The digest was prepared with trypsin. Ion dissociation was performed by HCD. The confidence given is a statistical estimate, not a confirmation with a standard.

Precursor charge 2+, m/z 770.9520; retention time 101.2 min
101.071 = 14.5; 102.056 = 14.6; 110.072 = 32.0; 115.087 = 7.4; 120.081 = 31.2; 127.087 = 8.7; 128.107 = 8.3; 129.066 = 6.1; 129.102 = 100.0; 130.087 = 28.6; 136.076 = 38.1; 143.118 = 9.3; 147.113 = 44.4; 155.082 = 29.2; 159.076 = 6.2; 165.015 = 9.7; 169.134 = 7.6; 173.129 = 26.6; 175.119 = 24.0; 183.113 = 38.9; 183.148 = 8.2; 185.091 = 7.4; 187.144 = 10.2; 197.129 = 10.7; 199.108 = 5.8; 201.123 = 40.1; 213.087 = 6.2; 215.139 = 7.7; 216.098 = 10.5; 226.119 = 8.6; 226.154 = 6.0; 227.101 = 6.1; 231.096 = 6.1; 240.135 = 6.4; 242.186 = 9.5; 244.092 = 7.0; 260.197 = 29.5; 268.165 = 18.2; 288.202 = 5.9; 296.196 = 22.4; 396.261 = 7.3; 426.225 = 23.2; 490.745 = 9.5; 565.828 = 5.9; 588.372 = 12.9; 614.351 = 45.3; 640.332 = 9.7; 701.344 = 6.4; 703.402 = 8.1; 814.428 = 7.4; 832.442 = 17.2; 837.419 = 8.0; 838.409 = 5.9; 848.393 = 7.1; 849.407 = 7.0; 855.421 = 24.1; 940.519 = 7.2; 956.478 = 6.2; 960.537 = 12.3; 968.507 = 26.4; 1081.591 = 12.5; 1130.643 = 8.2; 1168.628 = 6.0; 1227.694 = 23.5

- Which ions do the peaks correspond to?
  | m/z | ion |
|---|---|
| 101.071 | imm. Q |
| 102.056 | imm. E |
| 129.102 | y1-H2O |
| 130.087 | y1-NH3 |
| 147.113 | y1 |
| 173.129 | a2 |
| 183.113 | b2-H2O |
| 201.123 | b2 |
| 242.186 | y2-H2O |
| 260.197 | y2 |
| 268.165 | LPG internal |
| 296.196 | b3-H2O |
| 396.261 | PGLK internal |
| 565.828 | y10++ |
| 588.372 | y5 |
| 614.351 | y11++ |
| 640.332 | PGLKED internal |
| 703.402 | y6 |
| 814.428 | y7-H2O |
| 832.442 | y7 |
| 960.537 | y8 |
| 1130.643 | y10 |
| 1168.628 | b11 |
| 1227.694 | y11 |

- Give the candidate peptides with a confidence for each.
  VTLPGLKEDSQILK 0.99

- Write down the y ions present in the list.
  y1, y2, y5, y6, y7, y8, y10 and y11.

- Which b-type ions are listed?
  b2 and b11.

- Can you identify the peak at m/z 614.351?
  The peak at m/z 614.351 comes from y11++, that is, the last 11 residues (PGLKEDSQILK), charge 2+.

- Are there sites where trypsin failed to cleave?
  The peptide has 1, after K7.